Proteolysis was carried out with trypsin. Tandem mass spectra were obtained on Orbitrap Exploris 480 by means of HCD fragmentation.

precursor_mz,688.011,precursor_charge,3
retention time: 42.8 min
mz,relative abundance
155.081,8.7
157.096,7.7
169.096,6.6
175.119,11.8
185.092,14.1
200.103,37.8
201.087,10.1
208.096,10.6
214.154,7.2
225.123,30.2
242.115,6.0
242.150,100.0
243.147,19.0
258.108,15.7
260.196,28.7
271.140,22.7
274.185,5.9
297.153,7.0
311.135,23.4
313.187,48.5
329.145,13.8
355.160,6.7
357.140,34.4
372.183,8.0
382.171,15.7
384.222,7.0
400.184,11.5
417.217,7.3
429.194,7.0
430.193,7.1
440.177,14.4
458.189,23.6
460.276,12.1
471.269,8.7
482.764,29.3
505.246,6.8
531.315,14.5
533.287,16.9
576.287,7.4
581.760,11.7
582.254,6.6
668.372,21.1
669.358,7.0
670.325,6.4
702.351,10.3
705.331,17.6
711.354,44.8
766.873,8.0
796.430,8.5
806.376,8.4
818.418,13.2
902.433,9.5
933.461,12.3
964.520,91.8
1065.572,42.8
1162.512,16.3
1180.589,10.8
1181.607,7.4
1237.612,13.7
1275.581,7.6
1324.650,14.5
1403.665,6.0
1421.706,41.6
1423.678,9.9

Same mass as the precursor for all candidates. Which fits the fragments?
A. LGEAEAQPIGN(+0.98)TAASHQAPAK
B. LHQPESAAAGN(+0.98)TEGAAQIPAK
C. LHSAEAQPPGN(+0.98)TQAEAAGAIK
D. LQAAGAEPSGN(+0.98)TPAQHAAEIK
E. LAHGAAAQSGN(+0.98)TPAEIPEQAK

D
Match counts for b and y ions: 1 for A, 0 for B, 2 for C, 17 for D and 0 for E.

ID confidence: 99%
Fragment matches: PS-CO internal at 157.096 | PA internal at 169.096 | PS internal at 185.092 | QA internal at 200.103 | AE internal at 201.087 | a2 at 214.154 | b2-NH3 at 225.123 | PSG internal at 242.115 | b2 at 242.150 | GAE internal at 258.108 | y2 at 260.196 | QAA internal at 271.140 | PAQ internal at 297.153 | b3 at 313.187 | AGAE internal at 329.145 | GAEP internal at 355.160 | PSGN(+0.98) internal at 357.140 | b4 at 384.222 | PSGN(+0.98)T internal at 458.189 | y4 at 460.276 | y9²⁺ at 482.764 | y5 at 531.315 | y10²⁺ at 533.287 | PAQHAA internal at 576.287 | y6 at 668.372 | y14-H2O²⁺ at 702.351 | y14²⁺ at 711.354 | y15-H2O²⁺ at 766.873 | y7 at 796.430 | y19-NH3²⁺ at 902.433 | y9 at 964.520 | y10 at 1065.572 | y11 at 1180.589 | y12 at 1237.612 | y13 at 1324.650 | y14 at 1421.706